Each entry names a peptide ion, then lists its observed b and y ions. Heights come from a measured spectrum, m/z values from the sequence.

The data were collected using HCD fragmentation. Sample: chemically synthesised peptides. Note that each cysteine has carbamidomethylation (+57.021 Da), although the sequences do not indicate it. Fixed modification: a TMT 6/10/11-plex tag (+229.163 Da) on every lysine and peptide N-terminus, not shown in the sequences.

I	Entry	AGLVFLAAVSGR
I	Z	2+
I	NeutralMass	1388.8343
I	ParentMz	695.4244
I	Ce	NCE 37
mass=175.119, height=410 "y1+"
mass=232.140, height=60 "y2+"
mass=301.207, height=320 "b1+"
mass=319.172, height=140 "y3+"
mass=358.229, height=310 "b2+"
mass=418.241, height=90 "y4+"
mass=471.313, height=550 "b3+"
mass=489.278, height=90 "y5+"
mass=560.315, height=270 "y6+"
mass=570.381, height=680 "b4+"
mass=673.399, height=240 "y7+"
mass=717.450, height=1000 "b5+"
mass=820.468, height=600 "y8+"
mass=830.534, height=610 "b6+"
mass=901.571, height=540 "b7+"
mass=919.536, height=620 "y9+"
mass=972.608, height=650 "b8+"
mass=1032.620, height=160 "y10+"
mass=1071.676, height=190 "b9+"
mass=1089.641, height=800 "y11+"
mass=1158.708, height=60 "b10+"
mass=1215.730, height=170 "b11+"
$$$$

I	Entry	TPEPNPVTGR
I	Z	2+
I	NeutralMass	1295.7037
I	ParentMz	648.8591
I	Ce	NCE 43
mass=175.119, height=370 "y1+"
mass=232.140, height=140 "y2+"
mass=265.158, height=20 "y5++"
mass=331.218, height=1000 "b1+"
mass=333.188, height=140 "y3+"
mass=370.706, height=30 "y7++"
mass=432.257, height=20 "y4+"
mass=529.309, height=410 "y5+"
mass=557.313, height=440 "b3+"
mass=643.352, height=30 "y6+"
mass=654.366, height=20 "b4+"
mass=740.405, height=760 "y7+"
mass=768.409, height=390 "b5+"
mass=865.462, height=10 "b6+"
mass=869.448, height=40 "y8+"
mass=964.530, height=20 "b7+"
mass=966.500, height=500 "y9+"
$$$$

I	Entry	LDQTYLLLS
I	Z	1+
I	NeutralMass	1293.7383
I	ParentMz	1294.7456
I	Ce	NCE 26
mass=343.254, height=30 "b1+"
mass=458.281, height=150 "b2+"
mass=586.340, height=80 "b3+"
mass=687.387, height=140 "b4+"
mass=850.451, height=330 "b5+"
mass=963.535, height=690 "b6+"
mass=1076.619, height=1000 "b7+"
mass=1189.703, height=850 "b8+"
$$$$

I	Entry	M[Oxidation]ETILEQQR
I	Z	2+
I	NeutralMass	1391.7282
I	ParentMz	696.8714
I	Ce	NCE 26
mass=175.119, height=750 "y1+"
mass=377.206, height=250 "b1+"
mass=431.236, height=1000 "y3+"
mass=506.248, height=500 "b2+"
mass=673.363, height=250 "y5+"
mass=720.380, height=500 "b4+"
mass=786.447, height=250 "y6+"
mass=833.464, height=500 "b5+"
mass=887.495, height=750 "y7+"
mass=962.507, height=1000 "b6+"
mass=1016.537, height=750 "y8+"
mass=1090.565, height=250 "b7+"
mass=1218.624, height=500 "b8+"
$$$$

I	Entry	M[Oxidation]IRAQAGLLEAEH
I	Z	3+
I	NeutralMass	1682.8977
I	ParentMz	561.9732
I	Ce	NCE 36
mass=156.077, height=1000 "y1+"
mass=285.119, height=50 "y2+"
mass=356.156, height=50 "y3+"
mass=485.199, height=20 "y4+"
mass=487.276, height=30 "b7++"
mass=543.818, height=90 "b8++"
mass=598.283, height=10 "y5+"
mass=600.360, height=80 "b9++"
mass=664.882, height=140 "b10++"
mass=700.400, height=50 "b11++"
mass=764.921, height=40 "b12++"
mass=1307.707, height=10 "y12+"
$$$$